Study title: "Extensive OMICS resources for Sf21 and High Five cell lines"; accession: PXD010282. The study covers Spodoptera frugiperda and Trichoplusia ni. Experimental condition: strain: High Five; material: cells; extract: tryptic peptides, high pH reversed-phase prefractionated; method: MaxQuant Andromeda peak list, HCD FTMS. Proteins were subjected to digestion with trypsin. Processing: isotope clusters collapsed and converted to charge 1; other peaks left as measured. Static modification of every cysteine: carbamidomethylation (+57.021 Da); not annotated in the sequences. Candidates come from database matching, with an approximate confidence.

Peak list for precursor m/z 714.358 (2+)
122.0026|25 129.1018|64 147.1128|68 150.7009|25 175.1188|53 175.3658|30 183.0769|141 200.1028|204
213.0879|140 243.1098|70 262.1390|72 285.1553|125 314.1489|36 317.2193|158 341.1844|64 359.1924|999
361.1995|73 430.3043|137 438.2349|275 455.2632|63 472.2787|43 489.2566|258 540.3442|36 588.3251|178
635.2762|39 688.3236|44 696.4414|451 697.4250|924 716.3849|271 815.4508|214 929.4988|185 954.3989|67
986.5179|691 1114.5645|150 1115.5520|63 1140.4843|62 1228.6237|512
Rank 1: AQNQGNVQVQWR (99%)
Molecular formula: C60H94N22O19; Calculated mass: 1426.7066 Da; Intensity explained: 44%; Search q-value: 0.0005; Protein match: Ribonuclease H1-like (LOC113492828, A0A7E5VDC7); Protein positions: 121-132; Species: Trichoplusia ni; Residues whose order the peaks leave open: A1-Q2
Peak assignments:
y1: 175.1188
y2: 361.1995
y3: 489.2566
y4: 588.3251
y5: 716.3849
y6: 815.4508
y7: 929.4988
y8: 986.5179
y9: 1114.5645
y10: 1228.6237
b2: 200.1028
b3: 314.1489
b2-NH3: 183.0769
internal-QN: 243.1098
internal-VQVQ: 455.2632